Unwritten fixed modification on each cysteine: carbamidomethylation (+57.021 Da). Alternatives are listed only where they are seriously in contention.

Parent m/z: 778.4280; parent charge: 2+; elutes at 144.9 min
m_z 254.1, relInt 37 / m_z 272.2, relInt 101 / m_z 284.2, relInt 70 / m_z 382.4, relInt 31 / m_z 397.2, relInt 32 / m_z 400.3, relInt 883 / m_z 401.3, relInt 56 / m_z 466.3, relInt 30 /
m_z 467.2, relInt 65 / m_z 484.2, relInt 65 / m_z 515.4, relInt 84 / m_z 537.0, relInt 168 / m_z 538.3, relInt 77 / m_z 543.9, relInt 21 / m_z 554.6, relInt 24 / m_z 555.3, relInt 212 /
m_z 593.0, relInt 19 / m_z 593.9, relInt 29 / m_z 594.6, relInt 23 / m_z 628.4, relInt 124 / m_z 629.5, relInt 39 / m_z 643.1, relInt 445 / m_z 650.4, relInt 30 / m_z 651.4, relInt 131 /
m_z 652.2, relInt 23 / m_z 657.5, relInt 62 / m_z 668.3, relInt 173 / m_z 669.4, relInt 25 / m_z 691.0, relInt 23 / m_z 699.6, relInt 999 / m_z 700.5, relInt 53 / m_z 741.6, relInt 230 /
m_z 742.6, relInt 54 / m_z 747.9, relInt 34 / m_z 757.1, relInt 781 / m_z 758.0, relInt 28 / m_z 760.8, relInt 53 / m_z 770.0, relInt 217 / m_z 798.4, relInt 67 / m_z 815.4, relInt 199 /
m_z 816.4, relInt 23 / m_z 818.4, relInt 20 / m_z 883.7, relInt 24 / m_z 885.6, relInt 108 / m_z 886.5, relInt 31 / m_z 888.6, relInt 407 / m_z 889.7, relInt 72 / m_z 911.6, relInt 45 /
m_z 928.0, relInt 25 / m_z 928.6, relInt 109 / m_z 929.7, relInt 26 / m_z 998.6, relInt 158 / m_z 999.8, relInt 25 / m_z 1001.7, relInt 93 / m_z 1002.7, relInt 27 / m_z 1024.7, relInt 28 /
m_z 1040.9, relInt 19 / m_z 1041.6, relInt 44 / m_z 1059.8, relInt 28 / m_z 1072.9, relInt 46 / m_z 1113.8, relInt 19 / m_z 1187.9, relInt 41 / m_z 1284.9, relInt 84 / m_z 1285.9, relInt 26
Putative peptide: [Carbamyl]-DLPDALFIIDPRK (confidence 0.70); or other (confidence 0.30)
Peaks accounted for: 400.3 (y3 +PRK) | 515.4 (y4 +D) | 628.4 (y5 +I) | 741.6 (y6 +I) | 888.6 (y7 +F) | 1001.7 (y8 +L) | 1072.9 (y9 +A) | 537.0 (y9^2) | 1187.9 (y10 +D) | 594.6 (y10^2) | 1284.9 (y11 +P) | 643.1 (y11^2) | 699.6 (y12^2 +L) | 272.2 (b2 +[Carbamyl]-DL) | 484.2 (b4 +PD) | 555.3 (b5 +A) | 668.3 (b6 +L) | 815.4 (b7 +F) | 928.6 (b8 +I) | 1041.6 (b9 +I) | 382.4 (y3-H2O) | 254.1 (b2-H2O) | 466.3 (b4-H2O) | 650.4 (b6-H2O) | 651.4 (b6-NH3) | 401.3 (y3 13C) | 629.5 (y5 13C) | 669.4 (b6 13C) | 742.6 (y6 13C) | 816.4 (b7 13C) | 889.7 (y7 13C) | 929.7 (b8 13C) | 1002.7 (y8 13C) | 1285.9 (y11 13C)

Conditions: The biological material was derived from Bacillus subtilis subsp. subtilis str. 168. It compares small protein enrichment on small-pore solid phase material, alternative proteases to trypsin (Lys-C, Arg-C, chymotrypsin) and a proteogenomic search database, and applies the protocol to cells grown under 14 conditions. Experimental condition: strain: 168 trp+; material: cells; extract: Lys-C digest; method: LTQ Orbitrap Elite, CID. Digestion of the proteins employed trypsin. Precursor fragmentation: CID. Fragment m/z values are accurate only to about 0.5.